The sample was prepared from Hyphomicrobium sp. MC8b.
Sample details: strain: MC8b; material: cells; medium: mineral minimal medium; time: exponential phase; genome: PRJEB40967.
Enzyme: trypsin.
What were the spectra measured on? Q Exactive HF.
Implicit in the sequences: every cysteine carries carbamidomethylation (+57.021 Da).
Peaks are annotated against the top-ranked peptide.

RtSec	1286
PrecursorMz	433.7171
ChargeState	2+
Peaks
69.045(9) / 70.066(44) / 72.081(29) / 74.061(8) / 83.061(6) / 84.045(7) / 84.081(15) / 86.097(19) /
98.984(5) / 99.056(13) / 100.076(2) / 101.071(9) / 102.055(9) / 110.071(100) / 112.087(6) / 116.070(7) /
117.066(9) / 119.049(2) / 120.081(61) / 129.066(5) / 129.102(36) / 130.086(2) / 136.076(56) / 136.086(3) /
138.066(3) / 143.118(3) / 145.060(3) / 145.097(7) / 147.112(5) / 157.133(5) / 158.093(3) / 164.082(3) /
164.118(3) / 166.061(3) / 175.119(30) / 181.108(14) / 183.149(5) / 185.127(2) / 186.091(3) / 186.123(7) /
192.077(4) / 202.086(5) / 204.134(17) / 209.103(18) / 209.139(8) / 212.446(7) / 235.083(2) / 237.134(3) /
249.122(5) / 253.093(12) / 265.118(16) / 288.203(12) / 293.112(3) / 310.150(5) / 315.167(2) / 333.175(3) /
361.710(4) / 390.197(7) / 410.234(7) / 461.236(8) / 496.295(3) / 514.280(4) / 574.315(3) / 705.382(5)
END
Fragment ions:
| m/z | ion |
|---|---|
| 147.112 | y1 +K |
| 204.134 | y2 +G |
| 333.175 | y3 +E |
| 390.197 | y4 +G |
| 461.236 | y5 +A |
| 574.315 | y6 +L |
| 293.112 | b2 +YE |
| 129.102 | y1-H2O |
| 130.086 | y1-NH3 |
| 186.123 | y2-H2O |
| 315.167 | y3-H2O |
| 265.118 | a2 |
| 84.045 | E-H2O immonium |
| 84.081 | K-NH3 immonium |
| 86.097 | L/I immonium |
| 102.055 | E immonium |
| 136.076 | Y immonium |
Match: YELAGEGK
Conf.: confident, 99%
Modifications: none
Formula: C38H59N9O14
Calculated mass: 865.4181 Da
Error: +1.7 ppm
Bond coverage: 6 of 7
Observed mass: 865.420 Da
Order not fixed by the main ion series: Y1-E2